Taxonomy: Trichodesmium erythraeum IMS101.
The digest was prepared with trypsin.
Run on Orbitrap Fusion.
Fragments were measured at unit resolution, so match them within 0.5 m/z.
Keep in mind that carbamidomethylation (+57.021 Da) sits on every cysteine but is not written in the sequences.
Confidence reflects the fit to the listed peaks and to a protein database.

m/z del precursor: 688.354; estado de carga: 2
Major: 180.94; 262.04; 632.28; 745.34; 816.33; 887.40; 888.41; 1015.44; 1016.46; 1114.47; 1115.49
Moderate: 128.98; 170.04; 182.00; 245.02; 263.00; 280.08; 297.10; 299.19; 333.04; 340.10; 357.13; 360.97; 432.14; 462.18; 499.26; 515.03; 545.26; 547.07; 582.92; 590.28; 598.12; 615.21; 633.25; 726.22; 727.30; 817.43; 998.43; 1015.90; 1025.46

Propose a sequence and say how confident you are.
- NM(ox)VQAAISLRQE - near certain

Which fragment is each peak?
[(432.14, "y_3"), (545.26, "y_4"), (632.28, "y_5"), (745.34, "y_6"), (816.33, "y_7"), (887.40, "y_8"), (1015.44, "y_9"), (1114.47, "y_10"), (262.04, "b_2"), (360.97, "b_3"), (615.21, "y_5-NH3"), (998.43, "y_9-NH3"), (499.26, "y_9-H2O++"), (245.02, "b_2-NH3"), (726.22, "b_7-H2O"), (333.04, "a_3"), (633.25, "y_5 isotope"), (817.43, "y_7 isotope"), (888.41, "y_8 isotope"), (1115.49, "y_10 isotope")]

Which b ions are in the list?
b2 and b3.

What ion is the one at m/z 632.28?
The ion at m/z 632.28 is y_5, corresponding to the last 5 residues (SLRQE), charge 1+.

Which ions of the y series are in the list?
y3, y4, y5, y6, y7, y8, y9 and y10.